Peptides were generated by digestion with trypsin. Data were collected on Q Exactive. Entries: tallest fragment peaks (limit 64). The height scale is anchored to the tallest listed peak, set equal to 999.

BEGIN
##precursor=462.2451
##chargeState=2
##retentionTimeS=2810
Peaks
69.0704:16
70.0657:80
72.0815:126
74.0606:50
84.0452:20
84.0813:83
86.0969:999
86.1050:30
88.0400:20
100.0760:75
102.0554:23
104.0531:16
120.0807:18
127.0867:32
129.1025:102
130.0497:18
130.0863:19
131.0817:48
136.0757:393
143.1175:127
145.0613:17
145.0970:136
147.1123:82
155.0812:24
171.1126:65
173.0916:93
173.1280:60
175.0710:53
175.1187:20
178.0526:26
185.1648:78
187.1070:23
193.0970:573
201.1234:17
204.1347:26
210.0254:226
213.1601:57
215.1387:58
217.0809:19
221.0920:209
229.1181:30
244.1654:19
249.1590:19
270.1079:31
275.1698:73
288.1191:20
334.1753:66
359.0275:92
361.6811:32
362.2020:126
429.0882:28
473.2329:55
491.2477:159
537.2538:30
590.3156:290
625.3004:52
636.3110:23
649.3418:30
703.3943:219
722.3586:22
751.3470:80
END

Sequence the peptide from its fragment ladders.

The precursor ion at m/z 462.2451 carries charge 2+, so its neutral mass is 922.476 Da.

Start at 19.018 (water plus a proton) and follow the y series from the C-terminus:
y1 147.1123: +128.0945 = K
y2 275.1698: +128.0575 = Q
y3 362.2020: +87.0322 = S
y4 491.2477: +129.0457 = E
y5 590.3156: +99.0679 = V
y6 703.3943: +113.0787 = L/I
Step from the final y ion to the whole peptide (MH+): 220.09 = a gap, perhaps G + Y

b series, read from the N-terminus, beginning at a proton (1.007):
b2 221.0920: +220.0847 = a gap, perhaps G + Y
b3 334.1753: +113.0833 = L/I

These steps get as far as [220.0847]LVESQK, leaving the gaps open. L stands for leucine or isoleucine, which have the same mass.

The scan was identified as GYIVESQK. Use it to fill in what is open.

The gap of 220.0847 is GY, calculated 220.085.
Peptide mass: 922.476 Da (calculated).

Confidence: very high, 99%
Identified fragments:
imm V 72.0815
imm E-H2O 84.0452
imm K-NH3 84.0813
imm L/I 86.0969
imm E 102.0554
y1-H2O 129.1025
y1-NH3 130.0863
imm Y 136.0757
y1 147.1123
int(IV-CO) 185.1648
a2 193.0970
int(VE-CO) 201.1234
int(IV) 213.1601
int(ES) 217.0809
b2 221.0920
int(VE) 229.1181
y2 275.1698
b3 334.1753
y3 362.2020
y4-H2O 473.2329
y4 491.2477
y5 590.3156
y6 703.3943